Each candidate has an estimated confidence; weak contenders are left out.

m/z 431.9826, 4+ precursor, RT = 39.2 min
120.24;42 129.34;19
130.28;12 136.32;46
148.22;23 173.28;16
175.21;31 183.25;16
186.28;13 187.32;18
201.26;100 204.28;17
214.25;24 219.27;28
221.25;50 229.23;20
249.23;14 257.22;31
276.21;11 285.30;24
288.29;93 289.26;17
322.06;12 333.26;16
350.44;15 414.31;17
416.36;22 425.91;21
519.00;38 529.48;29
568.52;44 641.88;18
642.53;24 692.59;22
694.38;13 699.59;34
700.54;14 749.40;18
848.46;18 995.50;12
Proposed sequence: DLITFVADRPGHDLR (99%)
Modifications: none
Elemental formula: C76H121N23O23
Theoretical neutral mass: 1723.9006 Da
Bonds covered: 9 of 14
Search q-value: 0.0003
Protein match: dTDP-glucose 4,6-dehydratase 2 (rffG, P27830)
Species: Escherichia coli
Order not fixed by the main ion series: D1-L2, A7-D8, P10-D13
Fragment annotation:
120.24 → imm(F)
175.21 → y(1)
201.26 → a(2)
229.23 → b(2)
288.29 → y(2)
425.91 → y(7)++
519.00 → y(9)++
568.52 → y(10)++
641.88 → y(11)++
692.59 → y(12)++
694.38 → y(6)
749.40 → y(13)++

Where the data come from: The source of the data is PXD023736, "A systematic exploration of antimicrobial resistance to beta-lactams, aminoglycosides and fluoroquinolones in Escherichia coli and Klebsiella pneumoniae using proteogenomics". Sample from Escherichia coli. Overnight Mueller-Hinton II broth cultures pelleted; lysis in deoxycholate buffer with heat and sonication, reduction, alkylation, acetone precipitation, trypsin digestion; nano-LC C18 90-min gradient, Orbitrap Fusion Lumos DDA, HCD with ion trap MS/MS. Sample conditions: material: cell pellet; medium: Mueller-Hinton II broth; time: overnight culture. Digestion: trypsin. Run on Orbitrap Fusion Lumos, fragmented with HCD. Fragment m/z values are accurate only to about 0.5.